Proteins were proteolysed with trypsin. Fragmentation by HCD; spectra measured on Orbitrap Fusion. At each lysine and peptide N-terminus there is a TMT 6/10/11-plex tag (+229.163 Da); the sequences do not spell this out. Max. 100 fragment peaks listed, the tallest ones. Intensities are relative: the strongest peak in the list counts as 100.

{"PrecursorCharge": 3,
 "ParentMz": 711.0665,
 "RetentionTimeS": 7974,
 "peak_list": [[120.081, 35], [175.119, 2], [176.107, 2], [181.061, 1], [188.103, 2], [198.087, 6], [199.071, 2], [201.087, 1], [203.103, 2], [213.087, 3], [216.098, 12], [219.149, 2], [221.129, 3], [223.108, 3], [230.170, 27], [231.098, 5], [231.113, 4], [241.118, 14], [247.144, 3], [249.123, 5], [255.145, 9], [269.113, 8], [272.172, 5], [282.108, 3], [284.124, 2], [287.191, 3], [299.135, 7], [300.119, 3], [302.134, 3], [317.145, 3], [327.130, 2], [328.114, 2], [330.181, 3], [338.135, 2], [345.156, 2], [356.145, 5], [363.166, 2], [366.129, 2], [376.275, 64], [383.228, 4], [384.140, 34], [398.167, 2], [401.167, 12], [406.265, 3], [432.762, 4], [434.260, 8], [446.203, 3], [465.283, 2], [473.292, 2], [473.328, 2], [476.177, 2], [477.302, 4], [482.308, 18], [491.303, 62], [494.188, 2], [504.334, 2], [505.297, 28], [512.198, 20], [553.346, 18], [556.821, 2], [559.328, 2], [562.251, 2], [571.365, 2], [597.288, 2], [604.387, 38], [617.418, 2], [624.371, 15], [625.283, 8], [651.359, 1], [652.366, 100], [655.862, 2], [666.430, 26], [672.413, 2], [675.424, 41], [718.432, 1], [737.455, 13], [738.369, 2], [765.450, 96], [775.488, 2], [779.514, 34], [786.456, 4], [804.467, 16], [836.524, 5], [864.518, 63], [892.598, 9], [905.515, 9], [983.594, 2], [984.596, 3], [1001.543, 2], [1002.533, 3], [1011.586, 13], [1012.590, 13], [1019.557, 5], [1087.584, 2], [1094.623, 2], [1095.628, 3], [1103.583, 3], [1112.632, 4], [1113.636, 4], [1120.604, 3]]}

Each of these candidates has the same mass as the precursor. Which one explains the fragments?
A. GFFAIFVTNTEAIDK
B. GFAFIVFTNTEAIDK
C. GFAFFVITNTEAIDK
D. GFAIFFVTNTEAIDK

Choice B, GFAFIVFTNTEAIDK. Compare the matched b and y ions: 14 for A, 16 for B, 14 for C and 14 for D.

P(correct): 99%
Fragment annotation:
120.08 imm F
188.10 internal-TN-CO
198.09 internal-TN-H2O
201.09 internal-EA
203.10 internal-TE-CO
213.09 internal-TE-H2O
216.10 internal-TN
219.15 internal-VF-CO
221.13 internal-FT-CO
230.17 whole tag
231.10 internal-TE
231.11 internal-FT-H2O
247.14 internal-VF
249.12 internal-FT
284.12 internal-TEA-H2O
287.19 b1+
299.14 internal-TNT-H2O
302.13 internal-TEA
317.15 internal-TNT
345.16 internal-FTN-H2O
363.17 internal-FTN
376.28 y1+
406.27 a2+
434.26 b2+
473.29 y2-H2O+
477.30 a3+
491.30 y2+
505.30 b3+
604.39 y3+
624.37 a4+
652.37 b4+
675.42 y4+
737.46 a5+
765.45 b5+
786.46 y5-H2O+
804.47 y5+
836.52 a6+
864.52 b6+
905.52 y6+
983.59 a7+
984.60 a7+ M+1
1001.54 y7-H2O+
1002.53 y7-NH3+
1011.59 b7+
1012.59 b7+ M+1
1019.56 y7+
1094.62 b8-H2O+
1095.63 b8-H2O+ M+1
1103.58 y8-NH3+
1112.63 b8+
1113.64 b8+ M+1
1120.60 y8+